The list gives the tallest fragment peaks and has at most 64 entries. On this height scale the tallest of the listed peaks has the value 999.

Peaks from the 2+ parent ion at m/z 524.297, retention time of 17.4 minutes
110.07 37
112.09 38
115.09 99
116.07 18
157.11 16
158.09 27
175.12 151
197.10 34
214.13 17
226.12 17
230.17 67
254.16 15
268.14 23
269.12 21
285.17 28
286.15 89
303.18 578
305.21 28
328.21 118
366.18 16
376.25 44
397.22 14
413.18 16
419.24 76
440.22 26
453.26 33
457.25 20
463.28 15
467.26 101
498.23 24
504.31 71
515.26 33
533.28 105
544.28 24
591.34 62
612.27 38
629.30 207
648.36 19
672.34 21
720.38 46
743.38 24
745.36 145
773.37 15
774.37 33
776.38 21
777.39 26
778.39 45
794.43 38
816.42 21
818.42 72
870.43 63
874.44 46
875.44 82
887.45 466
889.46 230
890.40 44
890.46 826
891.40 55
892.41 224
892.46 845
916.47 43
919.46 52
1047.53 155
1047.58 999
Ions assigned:
112.09: immonium R-NH3
157.11: y1-H2O
158.09: y1-NH3
175.12: y1
285.17: y2-H2O
286.15: y2-NH3
303.18: y2
305.21: whole tag
440.22: y4-NH3
457.25: y4
463.28: b2
591.34: b3
648.36: b4
1047.58: p
Ranking:
1. [TMTpro]-SAQGPQR [70%]
2. [TMTpro]-ASQGPQR [5%]
These differ by one swap of neighbours.
Precursor neutral mass: 1046.579 Da

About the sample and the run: The sample was taken from Mus musculus. Experimental condition: material: chondrocytes; extract: total protein (unenriched); fraction: 05. Peptides were generated by digestion with trypsin. Spectra from Orbitrap Fusion Lumos.